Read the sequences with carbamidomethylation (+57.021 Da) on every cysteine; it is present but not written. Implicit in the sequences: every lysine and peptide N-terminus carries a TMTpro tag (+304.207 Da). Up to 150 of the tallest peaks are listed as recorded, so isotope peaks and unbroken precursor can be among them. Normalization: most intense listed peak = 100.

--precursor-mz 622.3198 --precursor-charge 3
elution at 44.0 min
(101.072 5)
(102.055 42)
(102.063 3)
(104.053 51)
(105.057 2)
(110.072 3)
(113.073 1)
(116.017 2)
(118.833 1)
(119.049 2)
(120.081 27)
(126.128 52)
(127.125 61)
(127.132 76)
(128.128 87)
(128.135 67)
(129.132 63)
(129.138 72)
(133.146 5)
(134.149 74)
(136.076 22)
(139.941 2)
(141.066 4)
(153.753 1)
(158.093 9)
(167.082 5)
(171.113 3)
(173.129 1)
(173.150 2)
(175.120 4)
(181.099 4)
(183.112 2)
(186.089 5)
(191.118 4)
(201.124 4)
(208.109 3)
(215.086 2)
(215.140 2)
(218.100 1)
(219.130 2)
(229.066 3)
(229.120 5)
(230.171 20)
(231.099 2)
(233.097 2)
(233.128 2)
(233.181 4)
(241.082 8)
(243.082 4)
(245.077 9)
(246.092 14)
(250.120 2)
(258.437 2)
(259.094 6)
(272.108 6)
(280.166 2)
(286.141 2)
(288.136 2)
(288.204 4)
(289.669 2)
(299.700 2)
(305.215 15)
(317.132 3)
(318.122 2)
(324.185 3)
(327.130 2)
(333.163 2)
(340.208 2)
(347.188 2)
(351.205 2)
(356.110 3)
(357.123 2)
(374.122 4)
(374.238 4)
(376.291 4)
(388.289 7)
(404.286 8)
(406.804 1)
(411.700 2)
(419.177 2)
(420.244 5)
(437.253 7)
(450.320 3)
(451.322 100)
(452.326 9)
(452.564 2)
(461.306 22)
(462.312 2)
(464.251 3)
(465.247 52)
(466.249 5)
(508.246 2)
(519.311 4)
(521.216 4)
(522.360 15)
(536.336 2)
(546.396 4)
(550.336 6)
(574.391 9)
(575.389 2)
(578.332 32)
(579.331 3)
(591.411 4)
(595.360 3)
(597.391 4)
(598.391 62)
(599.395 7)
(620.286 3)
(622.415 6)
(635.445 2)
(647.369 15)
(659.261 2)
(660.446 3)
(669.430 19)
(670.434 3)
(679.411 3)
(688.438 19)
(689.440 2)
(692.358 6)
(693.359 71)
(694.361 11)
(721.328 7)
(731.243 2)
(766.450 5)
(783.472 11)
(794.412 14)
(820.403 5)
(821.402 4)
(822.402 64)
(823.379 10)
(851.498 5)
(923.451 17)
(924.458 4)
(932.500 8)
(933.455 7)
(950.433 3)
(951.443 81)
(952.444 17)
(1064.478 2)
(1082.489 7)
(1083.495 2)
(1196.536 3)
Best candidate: CLDEEMNAFK (secure, 99%)
Theoretical neutral mass: 1863.9356 Da; Precursor mass error: +1.1 ppm; Explained intensity: 78%; Bond coverage: 9 of 9; Protein match: Septin-6 (Septin6, Q9R1T4); Location: 388-397; Protein's organism: Mus musculus; Observed mass: 1863.938 Da
Ion assignments:
y1: 451.322
reporter ion: 128.128
b5: 951.443
reporter ion: 127.132
reporter ion: 134.149
reporter ion: 129.138
b3: 693.359
reporter ion: 128.135
b4: 822.402
reporter ion: 129.132
y2: 598.391
reporter ion: 127.125
reporter ion: 126.128
b1: 465.247
imm. M: 104.053
imm. E: 102.055
b2: 578.332
imm. F: 120.081
y3: 669.430
a5: 923.451
b5 M+1: 952.444
whole tag: 305.215
a4: 794.412
int. MN: 246.092
y4: 783.472
b3 M+1: 694.361
int. DE: 245.077
y1 M+1: 452.326
int. NA-CO: 158.093
int. EE-H2O: 241.082
b6: 1082.489
y2 M+1: 599.395
a1: 437.253
int. EE: 259.094
a2: 550.336
y4-NH3: 766.450
reporter ion: 133.146
b1 M+1: 466.249
int. LD: 229.120
int. NA: 186.089
a5 M+1: 924.458
int. LD-CO: 201.124
int. DEE: 374.122
y3 M+1: 670.434
b7: 1196.536
int. MNA: 317.132
int. DEE-H2O: 356.110
b2 M+1: 579.331
b6 M+1: 1083.495
b6-H2O: 1064.478
imm. M M+1: 105.057
int. EE-CO: 231.099
y2++: 299.700

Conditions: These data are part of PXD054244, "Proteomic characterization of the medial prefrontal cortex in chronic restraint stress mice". Sample from Mus musculus. Recorded for this sample: material: medial prefrontal cortex. The protease here was trypsin. Measured on Orbitrap Fusion Lumos.